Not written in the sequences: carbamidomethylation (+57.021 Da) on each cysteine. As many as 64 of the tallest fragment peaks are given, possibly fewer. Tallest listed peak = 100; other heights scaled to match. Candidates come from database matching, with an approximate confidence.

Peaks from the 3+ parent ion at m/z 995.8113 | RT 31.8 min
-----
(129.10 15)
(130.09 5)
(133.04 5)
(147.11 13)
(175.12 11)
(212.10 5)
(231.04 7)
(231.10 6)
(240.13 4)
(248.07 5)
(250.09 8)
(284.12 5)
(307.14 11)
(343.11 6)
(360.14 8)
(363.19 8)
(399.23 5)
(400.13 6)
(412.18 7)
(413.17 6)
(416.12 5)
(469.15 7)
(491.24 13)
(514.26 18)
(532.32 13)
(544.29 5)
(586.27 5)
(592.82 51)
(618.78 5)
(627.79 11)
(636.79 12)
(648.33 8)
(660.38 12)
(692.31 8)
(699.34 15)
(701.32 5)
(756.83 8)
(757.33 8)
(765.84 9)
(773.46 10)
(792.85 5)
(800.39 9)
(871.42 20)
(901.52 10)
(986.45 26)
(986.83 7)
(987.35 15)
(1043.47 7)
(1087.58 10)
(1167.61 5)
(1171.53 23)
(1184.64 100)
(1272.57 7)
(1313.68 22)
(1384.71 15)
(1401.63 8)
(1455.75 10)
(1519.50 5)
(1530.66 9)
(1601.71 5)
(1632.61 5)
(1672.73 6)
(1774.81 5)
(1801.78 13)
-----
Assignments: y1 = 175.12 | TE internal = 231.10 | EPG internal = 284.12 | TEE internal = 360.14 | b3 = 399.23 | PGEQ internal = 412.18 | EPGE internal = 413.17 | b4 = 514.26 | y4 = 532.32 | y9 2+ = 544.29 | b11 2+ = 586.27 | y10 2+ = 592.82 | b12-H2O 2+ = 627.79 | b12 2+ = 636.79 | y11-H2O 2+ = 648.33 | y5 = 660.38 | b13-H2O 2+ = 692.31 | b6 = 699.34 | b13 2+ = 701.32 | b14-H2O 2+ = 756.83 | b14-NH3 2+ = 757.33 | b14 2+ = 765.84 | y6 = 773.46 | b7 = 800.39 | b8 = 871.42 | y7 = 901.52 | b9 = 986.45 | b10 = 1043.47 | y9 = 1087.58 | y10-NH3 = 1167.61 | b11 = 1171.53 | y10 = 1184.64 | b12 = 1272.57 | y11 = 1313.68 | y12 = 1384.71 | b13 = 1401.63 | y13 = 1455.75 | b14 = 1530.66 | b15 = 1601.71 | b16 = 1672.73 | b17 = 1801.78
Top candidate: RLEDGQTADGQTEEAAEPGEQLQTQKR, firm
Chemical formula: C120H197N39O50
Explained intensity: 76%
Species: Homo sapiens
Neutral mass: 2984.412 Da
Residues whose order the peaks leave open: R1-E3, G5-Q6, G19-E20, T24-K26

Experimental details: The biological material was derived from Homo sapiens. Recorded for this sample: clinical group: histologically normal; time: fetal; material: liver; extract: basic reversed-phase peptide fractionation; method: basic reversed-phase fractionation, LTQ Orbitrap Elite; fraction: 01. Method used for fragmentation: HCD.